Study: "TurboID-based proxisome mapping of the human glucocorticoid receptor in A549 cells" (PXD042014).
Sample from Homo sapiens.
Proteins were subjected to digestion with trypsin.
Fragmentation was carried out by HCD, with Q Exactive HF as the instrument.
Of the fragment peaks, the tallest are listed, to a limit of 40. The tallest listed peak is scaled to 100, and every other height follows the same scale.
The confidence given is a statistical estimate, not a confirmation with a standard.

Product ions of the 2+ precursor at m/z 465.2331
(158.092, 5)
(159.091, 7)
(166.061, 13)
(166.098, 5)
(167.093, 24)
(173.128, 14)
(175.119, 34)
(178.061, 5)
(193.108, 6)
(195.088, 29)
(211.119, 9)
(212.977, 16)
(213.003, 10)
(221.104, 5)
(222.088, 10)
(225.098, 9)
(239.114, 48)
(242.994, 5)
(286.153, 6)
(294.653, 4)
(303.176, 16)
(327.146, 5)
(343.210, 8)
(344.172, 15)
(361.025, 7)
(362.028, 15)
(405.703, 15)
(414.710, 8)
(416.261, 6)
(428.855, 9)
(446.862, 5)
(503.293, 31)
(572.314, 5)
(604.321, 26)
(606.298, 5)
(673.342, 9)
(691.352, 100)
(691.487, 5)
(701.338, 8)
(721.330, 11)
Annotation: 175.119 -> y1+, 604.321 -> y5+, 691.352 -> y6+, 414.710 -> y7++, 239.114 -> b2+, 158.092 -> y1-NH3+, 344.172 -> y2-NH3+, 673.342 -> y6-H2O+, 405.703 -> y7-H2O++, 221.104 -> b2-H2O+, 211.119 -> a2+, 225.098 -> internal HS, 286.153 -> internal VW, 159.091 -> Imm-W
Suggested sequence: THSGSVWR
Probability: 99%
Chemical formula: C40H60N14O12 | Theoretical neutral mass: 928.4515 Da | Source protein: Nucleoporin SEH1 (SEH1L, Q96EE3) | Order not fixed by the main ion series: G4-W7